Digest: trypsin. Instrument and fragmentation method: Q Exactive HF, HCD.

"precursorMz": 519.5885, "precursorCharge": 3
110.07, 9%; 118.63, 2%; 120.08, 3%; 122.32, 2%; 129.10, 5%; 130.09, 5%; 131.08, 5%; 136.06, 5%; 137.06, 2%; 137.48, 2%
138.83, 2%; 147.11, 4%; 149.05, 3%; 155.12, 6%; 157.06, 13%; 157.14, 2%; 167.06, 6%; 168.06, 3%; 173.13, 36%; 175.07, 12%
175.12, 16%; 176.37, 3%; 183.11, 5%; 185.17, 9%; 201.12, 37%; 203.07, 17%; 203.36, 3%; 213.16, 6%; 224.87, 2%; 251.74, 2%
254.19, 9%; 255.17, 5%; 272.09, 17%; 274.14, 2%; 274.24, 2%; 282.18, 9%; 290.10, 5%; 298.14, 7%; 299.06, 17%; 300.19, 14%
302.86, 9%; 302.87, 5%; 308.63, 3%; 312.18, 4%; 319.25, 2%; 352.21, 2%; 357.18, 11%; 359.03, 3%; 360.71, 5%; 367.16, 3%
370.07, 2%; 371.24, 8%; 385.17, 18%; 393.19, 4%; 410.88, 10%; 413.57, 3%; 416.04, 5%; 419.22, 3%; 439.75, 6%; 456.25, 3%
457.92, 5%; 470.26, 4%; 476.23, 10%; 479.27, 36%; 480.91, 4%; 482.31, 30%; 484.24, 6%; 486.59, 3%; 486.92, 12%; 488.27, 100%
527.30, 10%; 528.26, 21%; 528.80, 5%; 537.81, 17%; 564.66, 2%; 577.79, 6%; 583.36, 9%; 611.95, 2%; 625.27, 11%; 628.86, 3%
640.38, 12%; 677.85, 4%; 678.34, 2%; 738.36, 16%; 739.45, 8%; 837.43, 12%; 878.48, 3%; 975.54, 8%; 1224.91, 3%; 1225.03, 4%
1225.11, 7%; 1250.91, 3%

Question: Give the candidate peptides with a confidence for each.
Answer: SDS(ph)LVPGTHTPPIR (prob. 0.99)

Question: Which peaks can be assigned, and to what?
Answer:
ion	m/z
H immonium	110.07
a2	175.07
y1	175.12
int LV-28	185.17
b2	203.07
int LV	213.16
b3-98	272.09
y6(2+)	360.71
b3	370.07
b4-98	385.17
int PGTH	393.19
y8(2+)	439.75
y9-18(2+)	479.27
y4	482.31
b5-98	484.24
y9(2+)	488.27
y10-18(2+)	528.80
y10(2+)	537.81
y5	583.36
y12-98(2+)	628.86
y12(2+)	677.85
y8	878.48
y9	975.54

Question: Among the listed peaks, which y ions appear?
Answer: y1, y4, y5, y6, y8, y9, y10 and y12.

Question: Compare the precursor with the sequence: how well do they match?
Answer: Compared with the calculated m/z (519.5871), the error amounts to +2.6 ppm.

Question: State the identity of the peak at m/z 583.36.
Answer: It is y5 at m/z 583.36: the last 5 residues (TPPIR), charge 1+.